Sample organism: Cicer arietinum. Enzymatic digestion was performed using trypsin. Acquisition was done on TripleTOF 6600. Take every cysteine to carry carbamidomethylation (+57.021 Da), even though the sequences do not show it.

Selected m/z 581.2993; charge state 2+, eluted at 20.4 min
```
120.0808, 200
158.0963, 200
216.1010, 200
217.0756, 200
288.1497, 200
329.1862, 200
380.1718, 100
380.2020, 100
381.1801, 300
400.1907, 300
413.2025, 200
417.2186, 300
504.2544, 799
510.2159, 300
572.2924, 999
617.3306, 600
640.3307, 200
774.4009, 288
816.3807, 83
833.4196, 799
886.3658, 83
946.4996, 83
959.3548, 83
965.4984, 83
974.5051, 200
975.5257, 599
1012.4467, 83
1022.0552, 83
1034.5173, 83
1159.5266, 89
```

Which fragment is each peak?
b(2) = 216.1010; b(3) = 329.1862; y(4)-NH3 = 400.1907; y(4) = 417.2186; y(5) = 504.2544; prec-H2O 2+ = 572.2924; y(6) = 617.3306; b(6)-H2O = 640.3307; y(8)-NH3 = 816.3807; y(8) = 833.4196; y(9) = 946.4996

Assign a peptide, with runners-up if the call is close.
* QSLSELSGGQR, probability 90%